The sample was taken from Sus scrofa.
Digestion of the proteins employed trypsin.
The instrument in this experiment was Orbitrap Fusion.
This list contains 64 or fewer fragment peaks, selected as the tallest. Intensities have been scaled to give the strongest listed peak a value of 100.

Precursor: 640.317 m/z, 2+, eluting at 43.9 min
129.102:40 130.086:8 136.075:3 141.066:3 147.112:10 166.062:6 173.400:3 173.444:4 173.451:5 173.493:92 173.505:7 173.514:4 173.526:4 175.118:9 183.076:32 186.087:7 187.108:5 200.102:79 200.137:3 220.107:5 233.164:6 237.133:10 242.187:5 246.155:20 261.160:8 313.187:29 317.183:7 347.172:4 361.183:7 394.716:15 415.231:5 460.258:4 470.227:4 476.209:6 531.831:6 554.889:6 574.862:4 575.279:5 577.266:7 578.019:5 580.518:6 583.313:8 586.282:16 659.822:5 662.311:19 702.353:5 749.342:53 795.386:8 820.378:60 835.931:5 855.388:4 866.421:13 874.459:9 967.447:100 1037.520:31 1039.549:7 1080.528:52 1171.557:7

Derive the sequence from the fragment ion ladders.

The precursor ion at m/z 640.317 carries charge 2+, so its neutral mass is 1278.619 Da.

y series (read from the C-terminus; start 19.018, water plus a proton):
y1 175.118: +156.100 = R
y2 246.155: +71.037 = A
y3 361.183: +115.028 = maybe D
y4 476.209: +115.026 = D
y5 575.279: +99.070 = V
y6 662.311: +87.032 = S
y7 749.342: +87.031 = S
y8 820.378: +71.036 = A
y9 967.447: +147.069 = F
y10 1080.528: +113.081 = L/I
Delta mass, final y ion to intact peptide (MH+): 199.10 = a gap that may be A + Q (this step gives no order)

b series read N-terminus first; origin at a proton (1.007):
b2 200.102: +199.095 = a gap that may be A + Q (this step gives no order)
b3 313.187: +113.085 = L/I
b4 460.258: +147.071 = F

Together the steps give <gap 199.095>LFASSVD<gap 115.028>AR, with each open stretch written as its mass. Read L as L or I.

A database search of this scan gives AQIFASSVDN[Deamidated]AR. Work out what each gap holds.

The gap of 199.095 is AQ, calculated 199.096.
The gap of 115.028 is N[Deamidated], calculated 115.027.
Its calculated mass is 1278.620 Da, and the precursor gives 1278.619.

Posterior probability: 99%
Fragment assignments:
m/z 175.118: y1
m/z 183.076: b2-NH3
m/z 187.108: SV internal
m/z 200.102: b2
m/z 233.164: IF-CO internal
m/z 246.155: y2
m/z 261.160: IF internal
m/z 313.187: b3
m/z 361.183: y3
m/z 460.258: b4
m/z 476.209: y4
m/z 575.279: y5
m/z 662.311: y6
m/z 749.342: y7
m/z 820.378: y8
m/z 967.447: y9
m/z 1080.528: y10